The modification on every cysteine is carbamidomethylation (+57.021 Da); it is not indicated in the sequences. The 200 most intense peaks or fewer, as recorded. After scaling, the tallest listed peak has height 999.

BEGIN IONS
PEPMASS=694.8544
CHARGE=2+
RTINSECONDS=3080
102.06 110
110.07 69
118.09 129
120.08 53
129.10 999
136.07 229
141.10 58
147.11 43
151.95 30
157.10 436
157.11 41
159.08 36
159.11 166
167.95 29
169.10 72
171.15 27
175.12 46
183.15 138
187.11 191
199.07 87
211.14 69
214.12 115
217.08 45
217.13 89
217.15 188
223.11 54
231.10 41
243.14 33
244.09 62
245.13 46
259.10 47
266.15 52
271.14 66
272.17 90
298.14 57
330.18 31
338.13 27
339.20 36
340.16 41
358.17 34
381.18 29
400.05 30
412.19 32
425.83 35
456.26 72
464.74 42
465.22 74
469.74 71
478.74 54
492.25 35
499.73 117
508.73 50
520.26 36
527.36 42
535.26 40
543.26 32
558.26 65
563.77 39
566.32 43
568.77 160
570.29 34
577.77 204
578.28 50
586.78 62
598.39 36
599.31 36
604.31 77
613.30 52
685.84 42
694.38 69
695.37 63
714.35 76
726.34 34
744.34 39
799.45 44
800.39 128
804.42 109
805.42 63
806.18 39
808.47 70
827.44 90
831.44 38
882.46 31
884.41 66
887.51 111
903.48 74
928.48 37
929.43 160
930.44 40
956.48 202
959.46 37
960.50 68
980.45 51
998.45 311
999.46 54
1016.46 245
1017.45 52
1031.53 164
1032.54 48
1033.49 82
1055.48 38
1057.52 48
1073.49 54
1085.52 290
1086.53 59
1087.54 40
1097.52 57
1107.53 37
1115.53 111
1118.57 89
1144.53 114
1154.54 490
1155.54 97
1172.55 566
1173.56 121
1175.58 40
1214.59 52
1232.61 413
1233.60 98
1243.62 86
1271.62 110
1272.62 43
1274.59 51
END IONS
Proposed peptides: {"GVGGSAERLEESVV": "high"}
Mods: none | Theoretical neutral mass: 1387.6943 Da | Error: -0.1 ppm | Bonds covered: 11 of 13 | Species: Mus musculus | Order not fixed by the main ion series: G1-V2, E7-R8
Identified fragments:
Imm-E: 102.06
y1+: 118.09
a2+: 129.10
b2+: 157.10
int. SA: 159.08
int. SV-CO: 159.11
int. SV-H2O: 169.10
int. SV: 187.11
int. ES-H2O: 199.07
b3+: 214.12
int. ES: 217.08
y2+: 217.15
int. EE-CO: 231.10
a4+: 243.14
int. EE: 259.10
b4+: 271.14
a5+: 330.18
b5-H2O+: 340.16
b5+: 358.17
b10-H2O++: 469.74
b10++: 478.74
b11++: 543.26
b12-H2O++: 577.77
b12-H2O++ iso1: 578.28
b12++: 586.78
precursor-H2O++: 685.84
b8+: 714.35
a9+: 799.45
b9+: 827.44
a10+: 928.48
b10+: 956.48
y8+: 960.50
y9+: 1031.53
y9+ iso1: 1032.54
a11+: 1057.52
b11+: 1085.52
b11+ iso1: 1086.53
b11+ iso2: 1087.54
y10+: 1118.57
b12-H2O+: 1154.54
b12-H2O+ iso1: 1155.54
b12+: 1172.55
b12+ iso1: 1173.56
y11+: 1175.58
y12-H2O+: 1214.59
y12+: 1232.61
y12+ iso1: 1233.60
a13+: 1243.62
b13+: 1271.62
b13+ iso1: 1272.62

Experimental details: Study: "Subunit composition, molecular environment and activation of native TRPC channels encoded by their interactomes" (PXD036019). The study covers Mus musculus and Rattus norvegicus. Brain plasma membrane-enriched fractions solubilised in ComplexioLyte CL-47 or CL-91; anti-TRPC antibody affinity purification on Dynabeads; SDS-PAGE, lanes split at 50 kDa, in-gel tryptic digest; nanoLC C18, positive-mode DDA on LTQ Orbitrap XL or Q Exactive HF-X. Proteolytic enzyme: trypsin.